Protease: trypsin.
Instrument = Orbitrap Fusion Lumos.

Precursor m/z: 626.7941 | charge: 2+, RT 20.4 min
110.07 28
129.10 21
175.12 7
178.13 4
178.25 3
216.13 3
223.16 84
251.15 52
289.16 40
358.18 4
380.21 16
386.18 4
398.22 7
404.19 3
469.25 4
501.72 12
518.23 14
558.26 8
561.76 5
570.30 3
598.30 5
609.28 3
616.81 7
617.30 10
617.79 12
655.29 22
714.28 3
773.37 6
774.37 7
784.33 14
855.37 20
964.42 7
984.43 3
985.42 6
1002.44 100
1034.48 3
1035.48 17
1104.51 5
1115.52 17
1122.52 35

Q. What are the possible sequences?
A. HIFAEHGGN[+0.9840]GGR
Estimated confidence: 99%
Other contenders: none

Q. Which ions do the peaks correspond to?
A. 175.12 [y1+], 289.16 [y3+], 404.19 [y4+], 518.23 [y6+], 655.29 [y7+], 784.33 [y8+], 855.37 [y9+], 1002.44 [y10+], 501.72 [y10++], 1115.52 [y11+], 558.26 [y11++], 251.15 [b2+], 398.22 [b3+], 469.25 [b4+], 598.30 [b5+], 964.42 [b9+], 386.18 [y4-H2O+], 984.43 [y10-H2O+], 985.42 [y10-NH3+], 380.21 [b3-H2O+], 774.37 [b7-H2O+], 223.16 [a2+], 617.79 [prec-H2O++], 110.07 [H immonium]